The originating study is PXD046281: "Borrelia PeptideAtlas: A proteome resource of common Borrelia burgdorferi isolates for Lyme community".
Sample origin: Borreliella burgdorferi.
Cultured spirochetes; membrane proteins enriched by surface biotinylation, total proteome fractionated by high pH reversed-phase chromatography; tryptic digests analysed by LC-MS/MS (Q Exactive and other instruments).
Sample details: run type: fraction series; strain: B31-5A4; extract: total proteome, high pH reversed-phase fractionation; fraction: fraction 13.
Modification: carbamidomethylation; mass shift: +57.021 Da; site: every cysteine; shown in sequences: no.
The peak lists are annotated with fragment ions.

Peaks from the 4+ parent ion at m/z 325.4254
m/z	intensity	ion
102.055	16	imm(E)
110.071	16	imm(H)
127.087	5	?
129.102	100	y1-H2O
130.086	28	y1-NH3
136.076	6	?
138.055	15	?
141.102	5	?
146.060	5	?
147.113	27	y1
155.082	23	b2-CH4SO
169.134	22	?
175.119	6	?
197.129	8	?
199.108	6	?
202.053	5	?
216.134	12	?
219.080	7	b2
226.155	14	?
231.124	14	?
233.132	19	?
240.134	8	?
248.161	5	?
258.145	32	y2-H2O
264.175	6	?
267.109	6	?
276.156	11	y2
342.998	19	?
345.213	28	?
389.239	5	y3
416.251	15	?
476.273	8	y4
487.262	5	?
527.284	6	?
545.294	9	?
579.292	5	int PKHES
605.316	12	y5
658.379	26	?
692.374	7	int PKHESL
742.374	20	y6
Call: AM(+15.99)IPKHESLEK 0.99
PTMs: oxidation on M2 | Chemical formula: C56H95N15O18S | Monoisotopic mass: 1297.6700 Da | Precursor error: +1.9 ppm | Order not fixed by the main ion series: A1-M2, I3-K5